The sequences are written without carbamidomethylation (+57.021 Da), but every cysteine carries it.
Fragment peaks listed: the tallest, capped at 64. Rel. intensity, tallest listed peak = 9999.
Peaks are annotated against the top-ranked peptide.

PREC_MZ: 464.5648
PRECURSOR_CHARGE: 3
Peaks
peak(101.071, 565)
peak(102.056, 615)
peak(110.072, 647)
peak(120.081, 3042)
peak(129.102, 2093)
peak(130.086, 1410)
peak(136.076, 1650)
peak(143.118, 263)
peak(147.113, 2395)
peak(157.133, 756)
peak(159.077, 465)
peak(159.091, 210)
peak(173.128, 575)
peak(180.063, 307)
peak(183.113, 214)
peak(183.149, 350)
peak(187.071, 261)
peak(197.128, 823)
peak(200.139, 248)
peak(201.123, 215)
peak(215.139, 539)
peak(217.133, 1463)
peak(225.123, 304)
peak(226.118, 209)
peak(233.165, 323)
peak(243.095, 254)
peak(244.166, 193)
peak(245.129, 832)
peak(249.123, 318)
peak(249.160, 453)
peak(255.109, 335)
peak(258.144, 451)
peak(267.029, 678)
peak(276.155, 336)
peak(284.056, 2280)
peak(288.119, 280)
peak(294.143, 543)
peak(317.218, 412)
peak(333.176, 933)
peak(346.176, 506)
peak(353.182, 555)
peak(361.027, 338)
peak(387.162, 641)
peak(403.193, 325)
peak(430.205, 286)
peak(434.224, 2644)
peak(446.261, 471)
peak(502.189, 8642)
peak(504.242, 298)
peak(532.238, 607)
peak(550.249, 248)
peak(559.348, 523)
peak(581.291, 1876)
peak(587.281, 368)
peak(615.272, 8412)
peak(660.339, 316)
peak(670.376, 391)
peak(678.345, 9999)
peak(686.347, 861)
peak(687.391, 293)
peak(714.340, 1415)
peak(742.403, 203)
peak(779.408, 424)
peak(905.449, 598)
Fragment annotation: 147.113 = y1; 276.155 = y2; 333.176 = y3; 434.224 = y4; 581.291 = y5; 678.345 = y6; 387.162 = b3; 502.189 = b4; 615.272 = b5; 714.340 = b6; 129.102 = y1-H2O; 130.086 = y1-NH3; 258.144 = y2-H2O; 660.339 = y6-H2O; 255.109 = b2-NH3; 587.281 = a5; 686.347 = a6; 159.077 = TG internal; 187.071 = GE internal; 197.128 = VP internal; 217.133 = PF-CO internal; 245.129 = PF internal; 249.123 = FT internal; 288.119 = TGE internal; 346.176 = PFT internal; 532.238 = PFTGE internal; 102.056 = E immonium; 120.081 = F immonium
Proposed peptide: DRDDLVPFTGEK
Probability: 99%
Alternatives: none in contention
Formula: C60H94N16O22
Theoretical neutral mass: 1390.6729 Da
Error: -0.2 ppm
Intensity explained: 75%
Bonds covered: 9 of 11
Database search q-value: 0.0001
Protein: Sk-tropomodulin (tmod4, Q9PUQ6)
Residues: 76-87
Protein's organism: Danio rerio
Precursor neutral mass: 1390.673 Da

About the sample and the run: In terms of species, the sample is from Danio rerio. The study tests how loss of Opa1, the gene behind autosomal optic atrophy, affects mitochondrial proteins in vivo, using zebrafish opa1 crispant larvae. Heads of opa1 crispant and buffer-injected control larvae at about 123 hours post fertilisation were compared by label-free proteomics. Conditions of this sample: material: larval heads. The proteins had been digested by trypsin. Run on Q Exactive. The software merged each recognised isotope cluster into one peak at charge 1.